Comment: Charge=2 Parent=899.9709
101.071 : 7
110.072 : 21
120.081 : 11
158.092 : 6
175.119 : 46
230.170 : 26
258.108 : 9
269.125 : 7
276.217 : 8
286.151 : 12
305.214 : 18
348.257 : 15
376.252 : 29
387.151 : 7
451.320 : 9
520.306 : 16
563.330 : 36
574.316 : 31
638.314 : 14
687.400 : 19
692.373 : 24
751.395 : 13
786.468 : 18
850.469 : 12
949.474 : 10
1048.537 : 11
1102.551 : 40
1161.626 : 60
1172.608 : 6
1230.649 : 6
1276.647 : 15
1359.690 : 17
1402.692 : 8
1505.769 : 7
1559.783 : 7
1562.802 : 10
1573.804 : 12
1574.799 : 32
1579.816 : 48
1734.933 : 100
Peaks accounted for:
  175.12 y1 +R
  563.33 y4 +FLQ
  692.37 y5 +E
  949.47 y7 +QE
  1048.54 y8 +V
  1161.63 y9 +L
  1276.65 y10 +D
  376.25 b1 +(tmtpro)-A
  638.31 b3 +M(ox)D
  751.40 b4 +L
  850.47 b5 +V
  158.09 y1-NH3
  286.15 y2-NH3
  1359.69 y11-CH4SO
  574.32 b3-CH4SO
  687.40 b4-CH4SO
  786.47 b5-CH4SO
  1172.61 b8-CH4SO
  348.26 a1
  387.15 QEE internal
  101.07 Imm-Q
  120.08 Imm-F
  305.21 tag ion
Candidate sequences:
* (tmtpro)-AM(ox)DLVQEEFLQR, 0.99
Modifications: a TMTpro tag on the N-terminus and oxidation on M2 | Explained intensity: 54% | Source protein: MYG1 exonuclease (MYG1, Q9HB07) | Position in protein: 220-231 | Protein's organism: Homo sapiens | Observed mass: 1797.927 Da | Order taken from the database: Q6-E7, F9-Q11

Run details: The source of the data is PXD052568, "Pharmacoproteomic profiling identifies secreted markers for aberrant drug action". Source species: Homo sapiens. Conditions of this sample: strain: HepaRG. Digested with trypsin.